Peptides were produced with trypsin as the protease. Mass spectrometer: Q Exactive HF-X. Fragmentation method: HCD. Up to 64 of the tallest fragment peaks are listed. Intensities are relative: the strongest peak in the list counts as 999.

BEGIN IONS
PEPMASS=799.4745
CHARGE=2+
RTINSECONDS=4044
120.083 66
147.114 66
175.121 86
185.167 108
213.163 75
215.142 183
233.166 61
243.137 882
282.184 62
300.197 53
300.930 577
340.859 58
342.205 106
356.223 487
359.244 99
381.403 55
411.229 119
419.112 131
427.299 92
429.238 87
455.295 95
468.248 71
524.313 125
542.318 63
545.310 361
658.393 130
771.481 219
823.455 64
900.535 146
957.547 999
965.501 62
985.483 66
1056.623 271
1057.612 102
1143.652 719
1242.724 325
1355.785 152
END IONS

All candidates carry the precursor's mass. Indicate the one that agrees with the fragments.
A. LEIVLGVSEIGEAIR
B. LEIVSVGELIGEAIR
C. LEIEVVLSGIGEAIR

Choose B, LEIVSVGELIGEAIR.

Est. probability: 99%
Fragment ions: y1 = 175.121 | int. IV-CO = 185.167 | int. IV = 213.163 | a2 = 215.142 | b2 = 243.137 | int. IVS-H2O = 282.184 | int. IVS = 300.197 | int. EIV = 342.205 | b3 = 356.223 | y3 = 359.244 | a4 = 427.299 | int. EIVS = 429.238 | b4 = 455.295 | b5-H2O = 524.313 | b5 = 542.318 | y5 = 545.310 | y6 = 658.393 | y7 = 771.481 | y8 = 900.535 | y9 = 957.547 | y10 = 1056.623 | y11 = 1143.652 | y12 = 1242.724